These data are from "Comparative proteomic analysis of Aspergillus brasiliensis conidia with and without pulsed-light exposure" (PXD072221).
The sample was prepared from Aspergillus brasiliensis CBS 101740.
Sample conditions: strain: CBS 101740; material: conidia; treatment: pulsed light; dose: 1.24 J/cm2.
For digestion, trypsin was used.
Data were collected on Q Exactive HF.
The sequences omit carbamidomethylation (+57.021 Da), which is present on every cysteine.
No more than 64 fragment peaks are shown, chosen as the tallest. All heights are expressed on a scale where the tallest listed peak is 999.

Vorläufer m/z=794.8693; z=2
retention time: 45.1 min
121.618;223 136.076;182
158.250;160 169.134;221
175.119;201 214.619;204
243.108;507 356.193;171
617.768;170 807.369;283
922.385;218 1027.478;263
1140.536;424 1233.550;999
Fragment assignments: 175.119 y1, 807.369 y6, 1233.550 y10, 243.108 b2, 356.193 b3
Peptide call: QNLPDVDNEFNQR
Assignment confidence: 0.90
Competing matches: nothing close
Bond coverage: 4 of 12
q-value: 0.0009
From protein: Protein transport protein SEC24 (ASPBRDRAFT_496933, A0A1L9UNV7)
Protein positions: 842-854
Observed mass: 1587.724 Da